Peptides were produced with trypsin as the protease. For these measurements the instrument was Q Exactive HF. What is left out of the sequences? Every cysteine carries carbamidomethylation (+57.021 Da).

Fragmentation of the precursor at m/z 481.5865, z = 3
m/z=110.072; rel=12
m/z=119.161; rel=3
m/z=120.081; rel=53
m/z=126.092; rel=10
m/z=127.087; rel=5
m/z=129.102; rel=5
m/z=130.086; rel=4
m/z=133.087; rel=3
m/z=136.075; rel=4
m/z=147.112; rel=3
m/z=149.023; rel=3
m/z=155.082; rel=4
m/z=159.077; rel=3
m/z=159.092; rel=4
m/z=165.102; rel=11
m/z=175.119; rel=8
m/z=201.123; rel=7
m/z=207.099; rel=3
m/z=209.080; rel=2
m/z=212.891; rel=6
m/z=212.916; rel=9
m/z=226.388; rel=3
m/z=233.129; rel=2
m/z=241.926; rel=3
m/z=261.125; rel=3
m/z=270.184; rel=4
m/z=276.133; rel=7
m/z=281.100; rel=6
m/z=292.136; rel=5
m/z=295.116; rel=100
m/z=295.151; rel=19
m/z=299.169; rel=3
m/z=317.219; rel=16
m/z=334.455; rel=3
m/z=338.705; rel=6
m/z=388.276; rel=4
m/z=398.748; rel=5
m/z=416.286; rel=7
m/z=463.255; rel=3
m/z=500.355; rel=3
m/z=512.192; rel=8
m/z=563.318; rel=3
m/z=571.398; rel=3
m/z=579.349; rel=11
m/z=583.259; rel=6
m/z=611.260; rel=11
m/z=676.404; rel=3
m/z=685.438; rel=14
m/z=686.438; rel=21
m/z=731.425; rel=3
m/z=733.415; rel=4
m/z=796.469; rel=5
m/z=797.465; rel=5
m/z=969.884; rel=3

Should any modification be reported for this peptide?
Yes. Reportable: acetylation on K12.

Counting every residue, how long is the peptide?
It contains 13 residues.

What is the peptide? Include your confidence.
DAMHGVVGPYVK[+42.0106]K [99%]

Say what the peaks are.
317.219 is y2, 110.072 is immonium H, 579.349 is y4, 611.260 is b6, 126.092 is immonium K(ac)-NH3, 512.192 is b5, 416.286 is y3, 338.705 is y5++, 129.102 is y1-H2O, 733.415 is y6, 130.086 is y1-NH3, 136.075 is immonium Y, 147.112 is y1, 676.404 is y5, 159.077 is a2, 563.318 is y10++

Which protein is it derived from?
Phosphoglucomutase-1 (PGM1, P36871), residues 223 to 235.

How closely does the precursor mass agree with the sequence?
From the calculated m/z, 481.5869, an error of -0.8 ppm follows.